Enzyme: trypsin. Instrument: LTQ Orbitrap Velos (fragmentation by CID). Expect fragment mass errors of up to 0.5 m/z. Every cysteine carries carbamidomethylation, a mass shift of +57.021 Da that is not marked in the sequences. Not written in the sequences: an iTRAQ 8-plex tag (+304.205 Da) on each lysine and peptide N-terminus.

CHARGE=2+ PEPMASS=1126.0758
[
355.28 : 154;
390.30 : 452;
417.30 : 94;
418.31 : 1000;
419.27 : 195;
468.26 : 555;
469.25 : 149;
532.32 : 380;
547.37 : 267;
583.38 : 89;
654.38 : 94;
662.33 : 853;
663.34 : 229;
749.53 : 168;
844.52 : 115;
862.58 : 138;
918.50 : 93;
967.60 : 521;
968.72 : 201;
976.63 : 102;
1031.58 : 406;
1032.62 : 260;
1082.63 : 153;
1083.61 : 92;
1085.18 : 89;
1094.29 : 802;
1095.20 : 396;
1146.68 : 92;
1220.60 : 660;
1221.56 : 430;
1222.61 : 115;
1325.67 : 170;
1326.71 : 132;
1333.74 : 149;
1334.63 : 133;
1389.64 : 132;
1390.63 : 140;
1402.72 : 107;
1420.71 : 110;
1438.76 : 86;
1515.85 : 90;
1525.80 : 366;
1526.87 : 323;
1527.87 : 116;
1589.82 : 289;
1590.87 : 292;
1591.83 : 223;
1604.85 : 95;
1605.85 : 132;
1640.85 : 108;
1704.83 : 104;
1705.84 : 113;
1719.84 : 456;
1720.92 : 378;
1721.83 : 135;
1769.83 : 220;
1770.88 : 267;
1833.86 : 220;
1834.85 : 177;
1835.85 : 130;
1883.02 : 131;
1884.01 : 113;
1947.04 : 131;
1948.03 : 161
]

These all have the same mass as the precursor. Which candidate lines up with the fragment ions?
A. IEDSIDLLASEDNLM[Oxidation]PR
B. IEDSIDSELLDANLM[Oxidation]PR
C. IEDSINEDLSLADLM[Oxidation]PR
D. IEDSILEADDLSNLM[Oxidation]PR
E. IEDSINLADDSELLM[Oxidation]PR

C.

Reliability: 0.99
Interpreted peaks:
ion	m/z
a1+	390.30
b1+	418.31
y4+	532.32
b2+	547.37
b3+	662.33
b3+ 13C	663.34
b4+	749.53
b5-H2O+	844.52
b5+	862.58
y8+	918.50
b6+	976.63
y9+	1031.58
y9+ 13C	1032.62
y10+	1146.68
b8+	1220.60
b8+ 13C	1221.56
b9+	1333.74
b9+ 13C	1334.63
y12+	1389.64
y12+ 13C	1390.63
b10-H2O+	1402.72
b10+	1420.71
b11-H2O+	1515.85
y14+	1589.82
y14+ 13C	1590.87
b12+	1604.85
y15+	1704.83
y15+ 13C	1705.84
b13+	1719.84
b13+ 13C	1720.92
y16+	1833.86
y16+ 13C	1834.85